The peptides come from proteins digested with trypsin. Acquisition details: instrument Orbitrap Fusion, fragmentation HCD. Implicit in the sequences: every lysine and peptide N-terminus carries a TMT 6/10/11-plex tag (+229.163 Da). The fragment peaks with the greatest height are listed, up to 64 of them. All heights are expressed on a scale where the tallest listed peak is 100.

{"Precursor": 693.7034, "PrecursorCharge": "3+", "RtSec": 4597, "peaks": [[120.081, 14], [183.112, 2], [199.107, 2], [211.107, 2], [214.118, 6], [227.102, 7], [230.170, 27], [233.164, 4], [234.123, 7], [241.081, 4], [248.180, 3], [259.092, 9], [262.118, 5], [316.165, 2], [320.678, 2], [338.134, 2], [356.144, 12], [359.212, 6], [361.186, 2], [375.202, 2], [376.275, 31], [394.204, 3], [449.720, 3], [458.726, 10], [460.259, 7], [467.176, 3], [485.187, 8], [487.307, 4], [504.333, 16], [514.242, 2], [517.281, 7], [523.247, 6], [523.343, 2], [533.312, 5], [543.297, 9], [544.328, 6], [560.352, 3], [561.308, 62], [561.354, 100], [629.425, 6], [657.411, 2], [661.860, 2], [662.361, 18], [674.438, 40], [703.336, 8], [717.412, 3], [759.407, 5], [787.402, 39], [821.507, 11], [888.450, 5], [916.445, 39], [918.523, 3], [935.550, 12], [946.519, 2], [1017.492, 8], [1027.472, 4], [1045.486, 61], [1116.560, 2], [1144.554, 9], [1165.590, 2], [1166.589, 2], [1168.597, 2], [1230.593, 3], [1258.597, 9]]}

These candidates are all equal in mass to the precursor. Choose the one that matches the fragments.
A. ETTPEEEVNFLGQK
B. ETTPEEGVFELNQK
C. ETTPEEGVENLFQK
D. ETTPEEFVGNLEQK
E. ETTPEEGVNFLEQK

Option A, ETTPEEEVNFLGQK.

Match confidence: secure, 99%
Fragment annotation: 120.08 imm. F | 199.11 TP internal | 214.12 VN internal | 227.10 PE internal | 230.17 cleaved tag | 234.12 NF-CO internal | 241.08 EE-H2O internal | 259.09 EE internal | 262.12 NF internal | 338.13 PEE-H2O internal | 356.14 PEE internal | 359.21 b1 | 361.19 VNF internal | 375.20 NFL internal | 376.28 y1 | 460.26 b2 | 485.19 PEEE internal | 487.31 y2-NH3 | 504.33 y2 | 533.31 a3 | 543.30 b3-H2O | 544.33 y3-NH3 | 561.31 b3 | 561.35 y3 | 657.41 y4-NH3 | 674.44 y4 | 759.41 a5 | 787.40 b5 | 821.51 y5 | 888.45 a6 | 916.45 b6 | 918.52 y6-NH3 | 935.55 y6 | 1017.49 a7 | 1027.47 b7-H2O | 1045.49 b7 | 1116.56 a8 | 1144.55 b8 | 1258.60 b9